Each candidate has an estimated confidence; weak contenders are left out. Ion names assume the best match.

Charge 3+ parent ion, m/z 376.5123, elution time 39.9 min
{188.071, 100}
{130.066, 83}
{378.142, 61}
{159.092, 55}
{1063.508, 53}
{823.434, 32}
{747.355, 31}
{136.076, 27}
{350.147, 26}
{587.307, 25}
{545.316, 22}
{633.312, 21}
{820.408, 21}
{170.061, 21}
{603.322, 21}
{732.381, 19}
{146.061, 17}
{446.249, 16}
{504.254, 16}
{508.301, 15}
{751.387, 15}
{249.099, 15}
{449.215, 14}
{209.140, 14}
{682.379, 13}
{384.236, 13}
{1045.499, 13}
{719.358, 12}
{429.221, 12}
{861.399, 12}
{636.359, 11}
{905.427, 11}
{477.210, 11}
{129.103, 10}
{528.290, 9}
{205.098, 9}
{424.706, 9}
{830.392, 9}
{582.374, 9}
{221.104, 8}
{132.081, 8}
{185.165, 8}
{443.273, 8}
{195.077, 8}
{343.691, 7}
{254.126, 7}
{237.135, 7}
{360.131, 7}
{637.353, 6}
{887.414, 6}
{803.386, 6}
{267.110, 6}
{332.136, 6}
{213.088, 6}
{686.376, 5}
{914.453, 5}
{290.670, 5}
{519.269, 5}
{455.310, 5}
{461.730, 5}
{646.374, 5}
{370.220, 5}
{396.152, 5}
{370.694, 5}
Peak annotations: y1 +W (205.10), y4 +RTG (519.27), y5 +N (633.31), y6 +V (732.38), b3 +EEH (396.15), b3-H2O (378.14), b4-H2O (477.21), b6-H2O (747.36), b7-H2O²⁺ (424.71), b8-H2O (905.43), internal VNR (370.22), internal NRTG (429.22), immonium W (159.09)
Candidate peptides: {"EEHVNRTGW": "secure"}
Modifications: none | Elemental formula: C48H70N16O16 | Theoretical neutral mass: 1126.5156 Da | Error: -0.4 ppm | Intensity explained: 24% | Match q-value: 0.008 | Source protein: KAT8 regulatory NSL complex subunit 3 (KANSL3, Q9P2N6) | Residues the ladder does not order: E1-H3, R6-G8

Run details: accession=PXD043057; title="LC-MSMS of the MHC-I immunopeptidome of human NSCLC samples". The biological material was derived from Homo sapiens. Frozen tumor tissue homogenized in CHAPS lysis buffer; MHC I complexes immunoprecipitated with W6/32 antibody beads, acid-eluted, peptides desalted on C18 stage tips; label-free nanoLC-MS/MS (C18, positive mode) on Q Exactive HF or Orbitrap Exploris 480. Sample details: material: lung tumor tissue; clinical group: non-small cell lung carcinoma; extract: MHC class I immunoprecipitation (W6/32), eluted peptides. Protease: none.